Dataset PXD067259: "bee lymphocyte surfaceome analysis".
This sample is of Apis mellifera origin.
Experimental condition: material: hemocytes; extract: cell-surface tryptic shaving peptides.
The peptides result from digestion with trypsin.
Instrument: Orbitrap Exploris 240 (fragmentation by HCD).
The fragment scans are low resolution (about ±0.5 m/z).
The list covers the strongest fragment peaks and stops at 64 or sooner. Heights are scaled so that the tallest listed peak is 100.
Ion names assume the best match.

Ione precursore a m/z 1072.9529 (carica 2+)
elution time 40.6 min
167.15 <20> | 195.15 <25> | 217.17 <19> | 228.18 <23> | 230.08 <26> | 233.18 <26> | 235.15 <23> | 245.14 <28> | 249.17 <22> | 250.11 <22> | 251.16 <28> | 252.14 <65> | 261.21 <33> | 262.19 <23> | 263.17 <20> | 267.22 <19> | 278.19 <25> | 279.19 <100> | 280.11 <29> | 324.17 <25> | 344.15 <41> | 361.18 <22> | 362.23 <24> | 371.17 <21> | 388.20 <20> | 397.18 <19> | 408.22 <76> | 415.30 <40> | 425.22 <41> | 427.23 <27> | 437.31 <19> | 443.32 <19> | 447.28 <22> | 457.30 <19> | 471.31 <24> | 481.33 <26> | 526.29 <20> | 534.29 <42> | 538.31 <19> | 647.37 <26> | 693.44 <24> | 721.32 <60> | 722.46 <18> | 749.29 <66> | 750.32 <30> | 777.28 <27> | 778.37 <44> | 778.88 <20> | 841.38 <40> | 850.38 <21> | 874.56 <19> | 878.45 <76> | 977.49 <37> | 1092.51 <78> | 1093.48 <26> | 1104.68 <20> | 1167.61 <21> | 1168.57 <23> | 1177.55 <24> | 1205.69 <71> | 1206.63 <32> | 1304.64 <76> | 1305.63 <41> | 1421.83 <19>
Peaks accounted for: 251.16 [a2], 261.21 [b2-H2O], 279.19 [b2], 408.22 [b3], 427.23 [y3], 721.32 [b12++ or a6], 749.29 [b6], 750.32 [b6 isotope], 778.37 [b13++], 841.38 [y6], 850.38 [a7], 878.45 [b7], 977.49 [b8], 1092.51 [b9], 1093.48 [b9 isotope], 1168.57 [y9], 1177.55 [a10], 1205.69 [b10], 1206.63 [b10 isotope], 1304.64 [b11], 1305.63 [b11 isotope]
Shortlist:
* YDEFGHEVDLVHNYM(ox)NF (near certain, 99%)
Chemical formula: C97H129N23O31S | Intensity explained: 48% | Protein: Hexamerin 70b (Hex70b, Q6J4Q1) | Residues: 522-538 | Neutral mass: 2143.891 Da | Order not fixed by the main ion series: Y1-D2, F4-H6, H12-N13, M15-F17